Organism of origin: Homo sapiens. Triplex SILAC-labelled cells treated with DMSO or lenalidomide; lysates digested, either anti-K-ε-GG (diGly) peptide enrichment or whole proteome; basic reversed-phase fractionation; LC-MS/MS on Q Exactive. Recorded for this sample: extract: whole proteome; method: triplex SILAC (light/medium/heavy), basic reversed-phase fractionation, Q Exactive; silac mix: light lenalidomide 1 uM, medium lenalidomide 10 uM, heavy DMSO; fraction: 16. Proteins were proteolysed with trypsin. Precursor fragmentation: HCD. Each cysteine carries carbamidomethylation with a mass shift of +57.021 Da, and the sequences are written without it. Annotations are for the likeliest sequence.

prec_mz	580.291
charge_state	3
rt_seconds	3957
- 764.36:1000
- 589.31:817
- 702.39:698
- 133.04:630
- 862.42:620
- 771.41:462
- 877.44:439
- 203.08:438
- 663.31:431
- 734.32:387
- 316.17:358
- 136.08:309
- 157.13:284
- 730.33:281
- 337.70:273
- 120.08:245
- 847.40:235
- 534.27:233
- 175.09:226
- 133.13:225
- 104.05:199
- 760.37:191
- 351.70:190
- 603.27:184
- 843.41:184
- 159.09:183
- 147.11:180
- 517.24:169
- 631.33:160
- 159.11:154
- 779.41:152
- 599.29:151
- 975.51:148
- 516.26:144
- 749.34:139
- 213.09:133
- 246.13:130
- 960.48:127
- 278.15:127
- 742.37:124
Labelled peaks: 104.05 [Imm-M]; 120.08 [Imm-F]; 133.04 [Imm-C(cam)]; 147.11 [y(1)]; 278.15 [y(2)]; 351.70 [b(6)++]; 516.26 [y(4)-H2O]; 517.24 [y(4)-NH3]; 534.27 [y(4)]; 589.31 [b(5)]; 663.31 [y(5)]; 702.39 [b(6)]; 764.36 [y(6)]; 862.42 [b(7)]; 877.44 [y(7)]; 975.51 [b(8)]
Candidates, best first:
* GIRFDLCLTEQQMK	0.99
Modifications: only the fixed ones
Chemical formula: C74H123N21O23S2
Explained intensity: 53%
Protein: Large ribosomal subunit protein bL19m (MRPL19, P49406)
Species: Homo sapiens
Observed mass: 1737.851 Da
Order not shown by the fragments: G1-D5